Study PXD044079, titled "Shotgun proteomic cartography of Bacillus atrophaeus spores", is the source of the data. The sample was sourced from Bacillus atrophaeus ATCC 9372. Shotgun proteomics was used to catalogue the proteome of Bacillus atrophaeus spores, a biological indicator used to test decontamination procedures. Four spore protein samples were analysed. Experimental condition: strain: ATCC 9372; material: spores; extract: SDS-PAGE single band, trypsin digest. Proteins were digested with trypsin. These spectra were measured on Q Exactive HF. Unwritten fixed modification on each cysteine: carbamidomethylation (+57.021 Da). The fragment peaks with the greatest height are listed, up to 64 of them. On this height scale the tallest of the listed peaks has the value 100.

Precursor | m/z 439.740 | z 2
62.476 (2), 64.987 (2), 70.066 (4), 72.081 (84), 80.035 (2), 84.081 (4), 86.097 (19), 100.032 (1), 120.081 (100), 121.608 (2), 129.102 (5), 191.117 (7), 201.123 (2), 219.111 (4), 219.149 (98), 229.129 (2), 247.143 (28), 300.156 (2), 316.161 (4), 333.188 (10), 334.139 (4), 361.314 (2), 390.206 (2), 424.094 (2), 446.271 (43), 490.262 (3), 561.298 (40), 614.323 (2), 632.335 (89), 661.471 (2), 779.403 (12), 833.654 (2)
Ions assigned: 333.188 [y3 +SRA] | 446.271 [y4 +I] | 561.298 [y5 +D] | 632.335 [y6 +A] | 779.403 [y7 +F] | 390.206 [y7²⁺] | 247.143 [b2 +VF] | 229.129 [y2-NH3] | 316.161 [y3-NH3] | 614.323 [y6-H2O] | 219.149 [a2] | 191.117 [internal FA-CO] | 201.123 [internal IS] | 219.111 [internal FA] | 300.156 [internal ADI] | 334.139 [internal FAD] | 72.081 [immonium V] | 86.097 [immonium L/I] | 120.081 [immonium F]
Assignment: VFADISRA (0.99)
Mods: none | Elemental formula: C39H63N11O12 | Calculated mass: 877.4658 Da | Intensity explained: 95% | Protein match: Glutamate-1-semialdehyde 2,1-aminomutase (hemL, A0ABM5LZJ0) | Position in protein: 423-430 | Observed mass: 877.465 Da | Order taken from the database: S6-A8